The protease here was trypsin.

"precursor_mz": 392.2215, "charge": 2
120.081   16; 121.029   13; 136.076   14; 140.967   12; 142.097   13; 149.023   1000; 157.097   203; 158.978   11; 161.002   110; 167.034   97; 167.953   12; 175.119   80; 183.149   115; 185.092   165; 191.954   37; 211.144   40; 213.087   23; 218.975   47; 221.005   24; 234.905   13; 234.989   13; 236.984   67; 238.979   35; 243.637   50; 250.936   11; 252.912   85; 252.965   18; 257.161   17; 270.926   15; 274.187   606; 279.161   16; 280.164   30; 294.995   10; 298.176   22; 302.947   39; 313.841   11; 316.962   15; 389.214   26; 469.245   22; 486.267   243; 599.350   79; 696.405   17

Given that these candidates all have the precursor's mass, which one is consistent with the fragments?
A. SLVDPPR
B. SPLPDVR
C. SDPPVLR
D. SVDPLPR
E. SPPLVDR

B, i.e. SPLPDVR.

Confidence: 0.99
Ions assigned: 175.119 y1, 274.187 y2, 389.214 y3, 486.267 y4, 243.637 y4²⁺, 599.350 y5, 696.405 y6, 185.092 b2, 298.176 b3, 257.161 y2-NH3, 469.245 y4-NH3, 280.164 b3-H2O, 157.097 a2, 183.149 internal PL-CO, 211.144 internal PL, 213.087 internal PD